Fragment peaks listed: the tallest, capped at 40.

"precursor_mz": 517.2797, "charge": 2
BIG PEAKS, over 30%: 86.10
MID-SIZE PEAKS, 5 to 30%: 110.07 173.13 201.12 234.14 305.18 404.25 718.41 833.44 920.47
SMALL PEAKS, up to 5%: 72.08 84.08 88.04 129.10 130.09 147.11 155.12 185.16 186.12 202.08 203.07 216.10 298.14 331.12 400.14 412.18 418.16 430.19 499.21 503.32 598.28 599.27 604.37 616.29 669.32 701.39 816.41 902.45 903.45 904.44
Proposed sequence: ISDNTVVASK, almost certain
PTMs: none
Calculated monoisotopic mass: 1032.5451 Da
Intensity explained: 92%
Backbone bonds with an ion: 9 of 9
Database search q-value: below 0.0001
Protein: Dolichyl-diphosphooligosaccharide--protein glycosyltransferase subunit 2 (NEZAVI_LOCUS12781, A0A9P0HLS2)
Residues the ladder does not order: none
Interpreted peaks: 147.11 y1; 234.14 y2; 305.18 y3; 404.25 y4; 503.32 y5; 604.37 y6; 718.41 y7; 833.44 y8; 920.47 y9; 201.12 b2; 430.19 b4; 129.10 y1-18; 130.09 y1-17; 701.39 y7-17; 816.41 y8-17; 902.45 y9-18; 903.45 y9-17; 298.14 b3-18; 412.18 b4-18; 173.13 a2; 203.07 internal-SD; 216.10 internal-NT; 331.12 internal-DNT; 418.16 internal-SDNT; 72.08 imm. V; 84.08 imm. K-17; 86.10 imm. L/I; 88.04 imm. D

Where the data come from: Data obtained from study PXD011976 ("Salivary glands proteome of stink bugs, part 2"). The origin of the sample is Nezara viridula. Experimental condition: material: salivary glands; sex and stage: mature female; extract: soluble protein extract, trypsin digest. enzyme=trypsin. Tandem mass spectra were obtained on Q Exactive Plus.